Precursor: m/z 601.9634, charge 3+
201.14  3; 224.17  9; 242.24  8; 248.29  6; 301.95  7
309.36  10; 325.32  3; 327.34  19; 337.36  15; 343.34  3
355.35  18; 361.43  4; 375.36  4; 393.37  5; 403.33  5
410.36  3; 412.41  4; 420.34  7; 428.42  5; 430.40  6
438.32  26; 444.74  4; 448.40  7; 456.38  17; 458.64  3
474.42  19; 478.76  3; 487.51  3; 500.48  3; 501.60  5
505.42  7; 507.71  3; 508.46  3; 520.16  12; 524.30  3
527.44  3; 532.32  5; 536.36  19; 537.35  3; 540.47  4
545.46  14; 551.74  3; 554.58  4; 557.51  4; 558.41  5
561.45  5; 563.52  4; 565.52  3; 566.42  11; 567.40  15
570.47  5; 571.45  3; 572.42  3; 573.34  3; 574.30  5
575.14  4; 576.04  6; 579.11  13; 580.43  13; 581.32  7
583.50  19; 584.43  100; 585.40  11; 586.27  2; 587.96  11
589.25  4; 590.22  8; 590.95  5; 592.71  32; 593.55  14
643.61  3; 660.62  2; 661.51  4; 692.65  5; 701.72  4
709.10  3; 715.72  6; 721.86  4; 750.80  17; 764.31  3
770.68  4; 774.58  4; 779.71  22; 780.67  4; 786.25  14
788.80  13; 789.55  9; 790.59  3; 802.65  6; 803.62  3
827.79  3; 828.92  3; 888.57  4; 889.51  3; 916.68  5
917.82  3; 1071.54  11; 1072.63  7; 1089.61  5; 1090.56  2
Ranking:
1. DIC[Propionamide]EEQVNSLPGSITK (85%)
2. anything else (15%)
Modifications: propionamide on C3 | Theoretical neutral mass: 1802.8720 Da | Precursor error: -2.0 ppm | Explained intensity: 28% | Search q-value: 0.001 | Protein match: Complement C3 (C3, P01024) | Protein positions: 1156-1171 | Neutral mass: 1802.868 Da
Peak identities: 584.43 -> y6-H2O, 592.71 -> b10-H2O++, 536.36 -> b9-H2O++, 545.46 -> b9++, 788.80 -> y14++, 585.40 -> y6-H2O isotope, 789.55 -> b6, 448.40 -> y4, 505.42 -> y5, 248.29 -> y2, 532.32 -> b4, 790.59 -> b6 isotope, 201.14 -> a2

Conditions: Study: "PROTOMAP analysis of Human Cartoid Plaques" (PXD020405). The sample material stems from Homo sapiens. Sample details: material: carotid atherosclerotic plaque tissue; clinical group: carotid atherosclerosis; method: SDS-PAGE in-gel tryptic digest, label-free LC-MS/MS; fraction: gel band 4. Digestion enzyme: trypsin. Frag. method: CID. Low-resolution MS/MS; allow 0.5 m/z on fragment masses.